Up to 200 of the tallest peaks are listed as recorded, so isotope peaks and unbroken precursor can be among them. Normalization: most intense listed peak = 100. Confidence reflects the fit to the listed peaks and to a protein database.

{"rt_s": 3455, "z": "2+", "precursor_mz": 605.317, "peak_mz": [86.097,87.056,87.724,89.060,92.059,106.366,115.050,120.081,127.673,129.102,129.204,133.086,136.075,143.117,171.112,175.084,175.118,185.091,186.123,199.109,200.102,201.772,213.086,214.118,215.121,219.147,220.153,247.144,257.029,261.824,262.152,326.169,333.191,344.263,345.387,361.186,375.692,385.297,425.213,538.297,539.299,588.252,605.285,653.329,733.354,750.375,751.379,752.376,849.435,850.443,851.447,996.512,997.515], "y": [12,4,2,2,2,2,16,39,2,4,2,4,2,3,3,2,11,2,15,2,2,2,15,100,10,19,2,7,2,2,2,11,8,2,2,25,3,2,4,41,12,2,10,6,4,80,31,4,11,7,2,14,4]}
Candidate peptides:
* (carb)-AVFVPDIYSR 0.99
Molecular formula: C56H84N14O16
Monoisotopic mass: 1208.6190 Da
Bonds covered: 9 of 9
Taxon: Homo sapiens
Observed mass: 1208.619 Da
Stretches of unproven order: none
Identified fragments: 86.10 (imm. L/I), 87.06 (a1), 115.05 (b1), 120.08 (imm. F), 136.08 (imm. Y), 175.12 (y1), 185.09 (int(PD-CO)), 186.12 (a2), 213.09 (int(PD)), 214.12 (b2), 215.12 (b2 isotope), 219.15 (int(VF-CO)), 220.15 (int(VF-CO) isotope), 247.14 (int(VF)), 262.15 (y2), 326.17 (int(PDI)), 333.19 (a3), 361.19 (b3), 375.69 (y6++), 425.21 (y3), 538.30 (y4), 539.30 (y4 isotope), 653.33 (y5), 733.35 (y6-NH3), 750.38 (y6), 751.38 (y6 isotope), 752.38 (y6 2nd isotope), 996.51 (y8), 997.52 (y8 isotope)

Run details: This sample is of Homo sapiens origin. Sample details: material: lung tissue; clinical group: lung squamous cell carcinoma tumor; method: label-free LC-MS/MS, Q Exactive, basic reversed-phase fractionation; fraction: bRPLC fraction 10. Proteolysis: trypsin. The fragmentation method was HCD.